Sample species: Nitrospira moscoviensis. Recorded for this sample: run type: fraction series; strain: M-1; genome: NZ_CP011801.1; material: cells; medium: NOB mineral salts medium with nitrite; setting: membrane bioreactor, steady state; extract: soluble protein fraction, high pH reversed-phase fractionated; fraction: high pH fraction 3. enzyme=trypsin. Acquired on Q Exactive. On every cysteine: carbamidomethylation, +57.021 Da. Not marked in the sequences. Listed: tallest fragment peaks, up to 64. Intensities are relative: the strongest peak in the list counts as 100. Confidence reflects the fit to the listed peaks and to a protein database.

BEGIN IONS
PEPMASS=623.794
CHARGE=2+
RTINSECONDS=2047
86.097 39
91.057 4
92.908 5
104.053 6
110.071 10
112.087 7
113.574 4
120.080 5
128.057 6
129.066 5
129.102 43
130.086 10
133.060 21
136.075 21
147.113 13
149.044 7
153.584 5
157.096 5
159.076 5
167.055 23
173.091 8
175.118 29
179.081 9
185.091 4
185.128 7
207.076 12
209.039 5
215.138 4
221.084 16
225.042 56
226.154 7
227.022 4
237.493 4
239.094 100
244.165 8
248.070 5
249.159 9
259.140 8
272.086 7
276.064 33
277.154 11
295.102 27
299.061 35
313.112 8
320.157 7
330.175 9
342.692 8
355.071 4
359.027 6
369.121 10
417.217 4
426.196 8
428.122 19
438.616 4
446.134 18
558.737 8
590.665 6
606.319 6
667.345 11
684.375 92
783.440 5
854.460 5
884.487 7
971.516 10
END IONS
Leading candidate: DCSTVPGLNQR - confident
Taxon: Nitrospira moscoviensis | Order not shown by the fragments: D1-C2, P6-L8, N9-Q10
Peak assignments: 175.118 (y1); 417.217 (y3); 684.375 (y6); 342.692 (y6²⁺); 783.440 (y7); 884.487 (y8); 971.516 (y9); 276.064 (b2); 667.345 (y6-NH3); 446.134 (b4-H2O); 248.070 (a2); 86.097 (imm L/I); 112.087 (imm R-NH3)